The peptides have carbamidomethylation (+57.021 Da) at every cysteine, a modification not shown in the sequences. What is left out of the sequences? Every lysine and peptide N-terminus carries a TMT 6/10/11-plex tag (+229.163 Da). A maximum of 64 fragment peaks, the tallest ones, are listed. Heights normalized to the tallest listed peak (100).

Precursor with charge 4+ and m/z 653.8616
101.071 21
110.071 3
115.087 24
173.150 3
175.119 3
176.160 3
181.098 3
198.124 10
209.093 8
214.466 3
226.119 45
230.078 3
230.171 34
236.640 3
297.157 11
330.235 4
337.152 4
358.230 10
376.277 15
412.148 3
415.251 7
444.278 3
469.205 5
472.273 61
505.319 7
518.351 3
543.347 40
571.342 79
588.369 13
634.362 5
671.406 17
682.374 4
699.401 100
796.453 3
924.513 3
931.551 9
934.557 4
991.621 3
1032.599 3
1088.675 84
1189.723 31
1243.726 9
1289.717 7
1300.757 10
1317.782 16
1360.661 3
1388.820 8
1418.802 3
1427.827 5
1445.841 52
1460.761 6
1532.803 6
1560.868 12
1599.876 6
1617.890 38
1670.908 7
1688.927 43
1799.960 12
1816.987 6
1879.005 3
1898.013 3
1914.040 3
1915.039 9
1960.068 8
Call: QGGVQPQAGDGAQTPKEEK (confident)
Elemental formula: C103[13C]12H189N28[15N]3O37
Calculated monoisotopic mass: 2611.4174 Da
Mass error: -0.1 ppm
Share of listed intensity explained: 85%
From protein: E3 ubiquitin-protein ligase TRIM56 (TRIM56, Q9BRZ2)
Position in protein: 405-423
Organism: Homo sapiens
Precursor neutral mass: 2611.417 Da
Interpreted peaks: [(699.40, "b5"), (1088.68, "y5"), (571.34, "b4"), (472.27, "b3"), (1445.84, "y9"), (226.12, "int(QP)"), (1688.93, "y12"), (543.35, "a4"), (1617.89, "y11"), (230.17, "tag ion"), (1189.72, "y6"), (101.07, "imm(Q)"), (671.41, "a5"), (1317.78, "y7"), (376.28, "y1"), (1560.87, "y10"), (1799.96, "y13-NH3"), (297.16, "int(PQA)"), (198.12, "int(QP-CO)"), (358.23, "b1"), (1300.76, "y7-NH3"), (1388.82, "y8"), (415.25, "b2"), (505.32, "y2"), (1670.91, "y12-H2O"), (1816.99, "y13"), (1599.88, "y11-H2O"), (469.21, "int(PQAGD)"), (1427.83, "y9-H2O"), (634.36, "y3"), (330.24, "a1"), (682.37, "b5-NH3"), (230.08, "int(GDG)"), (924.51, "b7"), (1914.04, "y14"), (796.45, "b6"), (444.28, "a3"), (991.62, "y4")]

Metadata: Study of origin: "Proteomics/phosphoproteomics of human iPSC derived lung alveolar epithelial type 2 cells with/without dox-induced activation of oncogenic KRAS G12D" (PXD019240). The analysed material came from Homo sapiens. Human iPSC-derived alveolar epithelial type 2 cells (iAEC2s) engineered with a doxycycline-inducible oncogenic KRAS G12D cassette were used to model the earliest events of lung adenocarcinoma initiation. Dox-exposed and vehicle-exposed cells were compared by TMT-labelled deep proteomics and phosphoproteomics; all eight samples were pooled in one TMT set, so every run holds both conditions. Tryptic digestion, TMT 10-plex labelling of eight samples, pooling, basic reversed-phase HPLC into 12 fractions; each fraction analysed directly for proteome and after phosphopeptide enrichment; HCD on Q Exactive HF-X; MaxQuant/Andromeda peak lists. Conditions of this sample: strain: iPSC line with NKX2-1 GFP and SFTPC tdTomato reporters; material: iPSC-derived alveolar epithelial type 2 cells; genotype: doxycycline-inducible KRAS G12D in AAVS1; extract: whole proteome; tmt mix: doxycycline vs vehicle. Enzyme used for proteolysis: trypsin. Which instrument? Q Exactive HF-X. Fragments with a clear isotope pattern were recalculated as singly charged ions.